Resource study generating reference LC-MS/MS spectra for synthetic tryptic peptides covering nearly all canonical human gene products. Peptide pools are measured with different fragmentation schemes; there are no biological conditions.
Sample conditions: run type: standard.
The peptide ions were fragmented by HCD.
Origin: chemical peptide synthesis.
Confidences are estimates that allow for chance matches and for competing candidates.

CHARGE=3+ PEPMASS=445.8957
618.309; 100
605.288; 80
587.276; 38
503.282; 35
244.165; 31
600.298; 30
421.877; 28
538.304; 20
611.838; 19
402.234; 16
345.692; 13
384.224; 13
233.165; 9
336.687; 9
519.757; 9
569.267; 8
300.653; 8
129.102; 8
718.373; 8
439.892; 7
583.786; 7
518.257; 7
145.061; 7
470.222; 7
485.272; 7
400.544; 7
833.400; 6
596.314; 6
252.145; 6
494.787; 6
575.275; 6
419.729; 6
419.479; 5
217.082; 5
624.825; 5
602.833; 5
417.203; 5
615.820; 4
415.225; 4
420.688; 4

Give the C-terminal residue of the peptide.
That is lysine (K).

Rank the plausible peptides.
1. SGSKASSIDTGTPK, 99%

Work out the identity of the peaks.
[(129.102, "y1-H2O"), (145.061, "b2"), (217.082, "internal DT"), (244.165, "y2"), (252.145, "y5²⁺"), (300.653, "y6-H2O²⁺"), (384.224, "y4-H2O"), (402.234, "y4"), (417.203, "b9²⁺"), (439.892, "precursor-H2O³⁺"), (485.272, "y5-H2O"), (503.282, "y5"), (518.257, "b6"), (587.276, "b7-H2O"), (596.314, "y12²⁺"), (600.298, "y6-H2O"), (605.288, "b7"), (615.820, "y13-H2O²⁺"), (618.309, "y6"), (624.825, "y13²⁺"), (718.373, "b8"), (833.400, "b9")]

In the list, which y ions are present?
y2, y4, y5, y6, y12 and y13.

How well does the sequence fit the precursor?
The m/z calculates to 445.8965, so the error is -1.9 ppm.

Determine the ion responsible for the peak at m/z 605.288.
m/z 605.288 corresponds to b7, i.e. the first 7 residues (SGSKASS), charge 1+.

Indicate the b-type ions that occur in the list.
b2, b6, b7, b8 and b9.